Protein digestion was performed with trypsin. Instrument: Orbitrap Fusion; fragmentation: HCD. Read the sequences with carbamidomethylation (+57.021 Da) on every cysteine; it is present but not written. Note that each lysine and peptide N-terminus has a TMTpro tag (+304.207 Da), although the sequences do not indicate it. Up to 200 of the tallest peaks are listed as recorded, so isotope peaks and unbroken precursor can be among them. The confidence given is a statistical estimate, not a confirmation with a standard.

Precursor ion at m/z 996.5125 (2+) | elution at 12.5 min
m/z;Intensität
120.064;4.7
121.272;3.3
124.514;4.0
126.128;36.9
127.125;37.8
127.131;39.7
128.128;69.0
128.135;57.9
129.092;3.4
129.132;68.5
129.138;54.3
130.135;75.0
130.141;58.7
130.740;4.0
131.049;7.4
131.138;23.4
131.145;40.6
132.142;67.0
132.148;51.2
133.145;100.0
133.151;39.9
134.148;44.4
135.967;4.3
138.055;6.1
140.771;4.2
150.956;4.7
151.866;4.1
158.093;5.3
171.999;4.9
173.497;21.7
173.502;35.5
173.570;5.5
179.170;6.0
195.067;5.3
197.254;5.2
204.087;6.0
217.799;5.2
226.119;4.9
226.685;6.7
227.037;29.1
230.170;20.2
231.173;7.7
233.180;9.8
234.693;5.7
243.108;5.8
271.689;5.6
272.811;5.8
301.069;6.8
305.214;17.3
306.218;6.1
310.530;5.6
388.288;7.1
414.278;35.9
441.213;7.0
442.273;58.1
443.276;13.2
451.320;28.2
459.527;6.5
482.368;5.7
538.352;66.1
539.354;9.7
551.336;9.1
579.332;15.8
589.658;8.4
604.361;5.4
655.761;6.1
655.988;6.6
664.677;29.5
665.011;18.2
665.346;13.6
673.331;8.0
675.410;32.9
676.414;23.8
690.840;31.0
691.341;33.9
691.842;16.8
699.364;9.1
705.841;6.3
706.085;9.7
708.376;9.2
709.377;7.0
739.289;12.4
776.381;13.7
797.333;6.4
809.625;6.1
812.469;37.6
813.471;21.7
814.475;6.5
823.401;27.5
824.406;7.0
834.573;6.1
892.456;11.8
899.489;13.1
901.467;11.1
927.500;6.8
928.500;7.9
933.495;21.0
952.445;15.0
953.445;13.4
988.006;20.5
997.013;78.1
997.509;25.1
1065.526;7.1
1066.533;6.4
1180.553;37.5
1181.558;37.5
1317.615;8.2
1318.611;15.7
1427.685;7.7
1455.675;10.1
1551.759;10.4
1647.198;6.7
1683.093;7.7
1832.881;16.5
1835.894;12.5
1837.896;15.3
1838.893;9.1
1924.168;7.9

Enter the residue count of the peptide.
11 amino acid residues.

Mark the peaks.
451.32 is y1+ +K; 538.35 is y2+ +S; 675.41 is y3+ +H; 812.47 is y4+ +H; 927.50 is y5+ +D; 442.27 is b1+ +H; 579.33 is b2+ +H; 708.38 is b3+ +E; 823.40 is b4+ +D; 952.45 is b5+ +E; 1065.53 is b6+ +I; 1180.55 is b7+ +D; 1317.62 is b8+ +H; 414.28 is a1+; 551.34 is a2+; 988.01 is precursor-NH3++; 305.21 is intact tag; 126.13 is tag reporter; 127.13 is tag reporter; 127.13 is tag reporter; 128.13 is tag reporter; 128.14 is tag reporter; 129.13 is tag reporter; 129.14 is tag reporter; 130.14 is tag reporter; 130.14 is tag reporter; 131.14 is tag reporter; 131.15 is tag reporter; 132.14 is tag reporter; 132.15 is tag reporter; 133.15 is tag reporter; 133.15 is tag reporter; 134.15 is tag reporter; 306.22 is intact tag isotope; 443.28 is b1+ isotope; 539.35 is y2+ isotope; 676.41 is y3+ isotope; 709.38 is b3+ isotope; 813.47 is y4+ isotope; 814.48 is y4+ 2nd isotope; 824.41 is b4+ isotope; 928.50 is y5+ isotope; 953.45 is b5+ isotope; 1066.53 is b6+ isotope; 1181.56 is b7+ isotope

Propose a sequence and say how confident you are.
HHEDEIDHHSK, 99%

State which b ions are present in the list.
b1, b2, b3, b4, b5, b6, b7 and b8.

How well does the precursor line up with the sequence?
The error is -0.1 ppm, given a calculated m/z of 996.5126.